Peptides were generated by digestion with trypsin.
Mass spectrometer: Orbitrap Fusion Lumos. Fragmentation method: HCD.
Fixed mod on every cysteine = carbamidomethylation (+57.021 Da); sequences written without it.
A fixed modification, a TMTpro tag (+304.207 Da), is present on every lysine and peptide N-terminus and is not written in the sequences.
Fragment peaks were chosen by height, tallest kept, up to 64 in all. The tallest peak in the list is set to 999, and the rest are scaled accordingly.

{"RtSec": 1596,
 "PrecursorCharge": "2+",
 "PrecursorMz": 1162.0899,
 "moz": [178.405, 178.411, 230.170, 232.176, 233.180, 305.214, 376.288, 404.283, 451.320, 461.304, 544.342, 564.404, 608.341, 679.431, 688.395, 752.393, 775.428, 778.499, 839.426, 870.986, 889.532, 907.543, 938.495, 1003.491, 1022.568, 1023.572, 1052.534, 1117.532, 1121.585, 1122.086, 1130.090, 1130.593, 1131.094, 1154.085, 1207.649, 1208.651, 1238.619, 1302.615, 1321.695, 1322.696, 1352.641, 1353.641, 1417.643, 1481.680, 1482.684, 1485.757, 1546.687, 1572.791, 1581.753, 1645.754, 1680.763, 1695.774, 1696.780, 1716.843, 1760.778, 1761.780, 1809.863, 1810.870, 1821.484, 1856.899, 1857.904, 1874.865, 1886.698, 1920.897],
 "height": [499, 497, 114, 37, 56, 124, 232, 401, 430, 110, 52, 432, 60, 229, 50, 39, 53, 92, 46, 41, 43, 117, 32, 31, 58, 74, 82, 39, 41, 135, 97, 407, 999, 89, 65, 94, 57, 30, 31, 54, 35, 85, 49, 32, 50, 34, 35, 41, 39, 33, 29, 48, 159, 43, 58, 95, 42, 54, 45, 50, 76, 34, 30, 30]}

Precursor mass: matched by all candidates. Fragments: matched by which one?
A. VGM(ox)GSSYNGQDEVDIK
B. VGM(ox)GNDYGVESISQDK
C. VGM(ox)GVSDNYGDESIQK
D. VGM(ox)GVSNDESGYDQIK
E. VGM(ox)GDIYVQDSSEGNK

A
Matched b and y ion counts: 13 for A, 4 for B, 5 for C, 6 for D and 4 for E.

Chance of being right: 99%
Fragment assignments:
564.40: y2
451.32: y1
404.28: b1
376.29: a1
679.43: y3
305.21: tag ion
907.54: y5
461.30: b2
1130.09: p-CH4SO++
1208.65: y8 isotope
778.50: y4
1052.53: b8-CH4SO
1023.57: y6 isotope
1207.65: y8
608.34: b3
1022.57: y6
775.43: b6-CH4SO
544.34: b3-CH4SO
688.40: b5-CH4SO
1482.68: b12-CH4SO isotope
1695.77: b14-CH4SO
839.43: b6
889.53: y5-H2O
752.39: b5
1352.64: b11-CH4SO
938.50: b7-CH4SO
1481.68: b12-CH4SO
1321.70: y9